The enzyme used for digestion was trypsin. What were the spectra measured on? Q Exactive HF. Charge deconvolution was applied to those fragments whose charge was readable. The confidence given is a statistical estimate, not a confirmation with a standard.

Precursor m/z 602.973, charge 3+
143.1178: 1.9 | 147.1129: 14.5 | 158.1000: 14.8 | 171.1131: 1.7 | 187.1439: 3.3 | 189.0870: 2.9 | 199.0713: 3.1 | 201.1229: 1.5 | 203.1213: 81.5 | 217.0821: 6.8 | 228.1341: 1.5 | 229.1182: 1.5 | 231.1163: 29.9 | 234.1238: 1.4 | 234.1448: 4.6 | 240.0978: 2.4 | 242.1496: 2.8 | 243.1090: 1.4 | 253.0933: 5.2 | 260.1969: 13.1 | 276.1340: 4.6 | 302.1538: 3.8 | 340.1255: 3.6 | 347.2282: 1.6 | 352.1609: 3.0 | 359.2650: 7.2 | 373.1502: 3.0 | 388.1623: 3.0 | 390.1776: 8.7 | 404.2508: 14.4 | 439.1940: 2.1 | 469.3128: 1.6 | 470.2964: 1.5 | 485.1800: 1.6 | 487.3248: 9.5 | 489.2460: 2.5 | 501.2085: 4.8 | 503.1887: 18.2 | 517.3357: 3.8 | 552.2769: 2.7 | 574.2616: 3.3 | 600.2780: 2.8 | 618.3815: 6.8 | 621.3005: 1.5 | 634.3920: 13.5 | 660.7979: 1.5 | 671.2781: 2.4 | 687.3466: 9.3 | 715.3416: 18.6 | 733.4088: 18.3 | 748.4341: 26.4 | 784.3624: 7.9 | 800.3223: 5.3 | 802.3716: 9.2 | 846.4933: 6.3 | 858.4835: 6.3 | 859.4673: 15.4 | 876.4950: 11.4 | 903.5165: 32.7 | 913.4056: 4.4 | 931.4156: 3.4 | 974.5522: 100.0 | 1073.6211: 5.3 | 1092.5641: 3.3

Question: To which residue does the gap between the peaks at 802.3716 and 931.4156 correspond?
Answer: Spacing 129.0440 -> glutamate (E), residue mass 129.0426.

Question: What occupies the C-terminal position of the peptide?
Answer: Lysine, written K.

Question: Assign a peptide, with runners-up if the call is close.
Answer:
1) YSHDVLSEQNFQVLK (prob. 99%)

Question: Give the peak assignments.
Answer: 147.1129 is y1; 260.1969 is y2; 359.2650 is y3; 487.3248 is y4; 634.3920 is y5; 748.4341 is y6; 876.4950 is y7; 1092.5641 is y9; 388.1623 is b3; 503.1887 is b4; 715.3416 is b6; 802.3716 is b7; 931.4156 is b8; 660.7979 is b11(2+); 469.3128 is y4-H2O; 470.2964 is y4-NH3; 859.4673 is y7-NH3; 485.1800 is b4-H2O; 784.3624 is b7-H2O; 913.4056 is b8-H2O; 687.3466 is a6; 340.1255 is SHD internal; 352.1609 is HDV internal; 390.1776 is QNF internal; 439.1940 is SHDV internal; 489.2460 is NFQV internal

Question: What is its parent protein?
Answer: Zinc finger CCCH-type antiviral protein 1 (Zc3hav1, Q3UPF5), residues 108 to 122.

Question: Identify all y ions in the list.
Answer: y1, y2, y3, y4, y5, y6, y7 and y9.

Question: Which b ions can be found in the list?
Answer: b3, b4, b6, b7, b8 and b11.

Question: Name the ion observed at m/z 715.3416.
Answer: The ion at m/z 715.3416 is b6, corresponding to the first 6 residues (YSHDVL), charge 1+.